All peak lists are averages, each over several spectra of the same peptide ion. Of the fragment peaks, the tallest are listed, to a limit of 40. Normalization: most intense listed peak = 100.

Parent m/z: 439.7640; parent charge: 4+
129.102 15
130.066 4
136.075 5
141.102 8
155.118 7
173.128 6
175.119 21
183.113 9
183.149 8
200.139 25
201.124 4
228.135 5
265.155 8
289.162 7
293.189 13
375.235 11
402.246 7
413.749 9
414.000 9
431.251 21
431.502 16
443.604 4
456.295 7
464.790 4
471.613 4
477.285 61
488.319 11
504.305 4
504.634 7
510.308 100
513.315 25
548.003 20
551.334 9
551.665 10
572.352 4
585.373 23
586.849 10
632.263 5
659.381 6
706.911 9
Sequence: NLVTRFPLRSGLLNR (prob. 99%)
Chemical formula: C78H134N26O20; Share of listed intensity explained: 61%; Bond coverage: 12 of 14; Taxon: Escherichia coli; Residues whose order the peaks leave open: L8-R9, G11-L12
Ion assignments: {"173.128": "int. VT-CO", "175.119": "y1", "183.113": "int. VT-H2O", "200.139": "a2", "201.124": "int. VT", "228.135": "b2", "289.162": "y2", "402.246": "y3", "443.604": "y11+++", "464.790": "y8++", "477.285": "y12+++", "504.305": "y9-H2O++", "510.308": "y13+++", "513.315": "y9++", "548.003": "y14+++", "572.352": "y5", "586.849": "y10++", "659.381": "y6", "706.911": "y12-NH3++"}

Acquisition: Organism of origin: Escherichia coli. The peptide ions were fragmented by HCD.